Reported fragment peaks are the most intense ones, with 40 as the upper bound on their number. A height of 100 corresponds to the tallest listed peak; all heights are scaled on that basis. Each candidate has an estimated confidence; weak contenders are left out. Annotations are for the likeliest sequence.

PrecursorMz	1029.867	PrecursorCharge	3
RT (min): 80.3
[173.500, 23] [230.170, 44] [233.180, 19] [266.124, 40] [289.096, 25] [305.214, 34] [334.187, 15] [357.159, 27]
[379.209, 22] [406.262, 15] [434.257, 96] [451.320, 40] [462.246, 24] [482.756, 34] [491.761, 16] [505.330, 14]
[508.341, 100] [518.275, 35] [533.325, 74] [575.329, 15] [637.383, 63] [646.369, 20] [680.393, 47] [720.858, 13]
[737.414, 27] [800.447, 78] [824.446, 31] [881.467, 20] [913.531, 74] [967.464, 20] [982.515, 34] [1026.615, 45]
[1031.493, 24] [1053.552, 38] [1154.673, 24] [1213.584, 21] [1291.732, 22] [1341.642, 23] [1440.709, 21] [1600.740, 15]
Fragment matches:
internal HQ: 266.124
internal C(cam)Q: 289.096
cleaved tag: 305.214
internal PVH: 334.187
internal VC(cam)P: 357.159
internal HQI: 379.209
a1: 406.262
b1: 434.257
y1: 451.320
internal PVHQ: 462.246
a2: 505.330
y2: 508.341
b2: 533.325
internal PVHQI: 575.329
y3: 637.383
y8^2: 646.369
b3: 680.393
b4: 737.414
y4: 800.447
b5: 824.446
b6: 881.467
y5: 913.531
b15^2: 967.464
b7: 982.515
y6: 1026.615
b16^2: 1031.493
b8: 1053.552
y7: 1154.673
b9: 1213.584
y8: 1291.732
b10: 1341.642
b11: 1440.709
b12: 1600.740
Call: (tmtpro)-EVFGSGTAC(cam)QVC(cam)PVHQILYEGK(tmtpro)
Assignment confidence: 99%
Modifications: a TMTpro tag on the N-terminus, carbamidomethylation on C9, carbamidomethylation on C12 and a TMTpro tag on K22
Theoretical neutral mass: 3086.5815 Da
Matched intensity: 87%
Bonds covered: 20 of 21
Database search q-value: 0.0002
From protein: Branched-chain-amino-acid aminotransferase, mitochondrial (Bcat2, O35854)
Stretches of unproven order: P13-V14

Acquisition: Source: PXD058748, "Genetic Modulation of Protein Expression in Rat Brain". This one is from Rattus norvegicus. Recorded for this sample: material: whole brain. The enzyme used for digestion was trypsin. Acquisition: HCD on Orbitrap Fusion.